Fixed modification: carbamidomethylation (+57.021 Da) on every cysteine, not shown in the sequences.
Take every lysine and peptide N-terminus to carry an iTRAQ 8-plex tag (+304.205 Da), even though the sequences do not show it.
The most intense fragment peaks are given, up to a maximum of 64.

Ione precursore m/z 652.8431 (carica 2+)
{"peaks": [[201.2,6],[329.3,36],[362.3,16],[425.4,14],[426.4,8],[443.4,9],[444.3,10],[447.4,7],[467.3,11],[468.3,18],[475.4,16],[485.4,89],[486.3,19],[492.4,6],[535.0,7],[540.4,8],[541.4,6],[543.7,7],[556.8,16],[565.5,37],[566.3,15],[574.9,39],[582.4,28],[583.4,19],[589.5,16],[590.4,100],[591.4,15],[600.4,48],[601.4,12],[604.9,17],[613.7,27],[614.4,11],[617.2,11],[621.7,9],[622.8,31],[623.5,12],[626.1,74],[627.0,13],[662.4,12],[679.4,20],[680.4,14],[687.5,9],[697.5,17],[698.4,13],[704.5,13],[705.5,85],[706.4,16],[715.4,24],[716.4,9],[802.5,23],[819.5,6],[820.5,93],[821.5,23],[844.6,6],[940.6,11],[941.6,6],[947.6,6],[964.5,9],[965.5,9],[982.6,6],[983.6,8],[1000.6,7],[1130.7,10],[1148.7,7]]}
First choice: GLDDDRGPR
ID confidence: 99%
Lower-ranked matches: none in contention
PTMs: only the fixed ones
Calculated mass: 1303.6787 Da
Precursor error: -5.4 ppm
Matched peaks: 590.4 = b3, 820.5 = b5, 485.4 = y4, 705.5 = b4, 600.4 = y5, 329.3 = y3, 582.4 = y5-H2O, 715.4 = y6, 821.5 = b5 isotope, 802.5 = b5-H2O, 486.3 = y4 isotope, 468.3 = y4-NH3, 697.5 = y6-H2O, 706.4 = b4 isotope, 362.3 = b1, 475.4 = b2, 591.4 = b3 isotope, 601.4 = y5 isotope, 467.3 = y4-H2O, 1130.7 = b8, 716.4 = y6 isotope, 687.5 = b4-H2O, 447.4 = a2

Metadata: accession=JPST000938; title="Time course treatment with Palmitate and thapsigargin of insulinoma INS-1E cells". Species of origin: Rattus rattus. Sample conditions: material: INS-1E insulinoma cells; strain: INS-1E. The proteins underwent trypsin digestion. Instrument: LTQ Orbitrap Velos (fragmentation by CID). Fragments were measured at unit resolution, so match them within 0.5 m/z.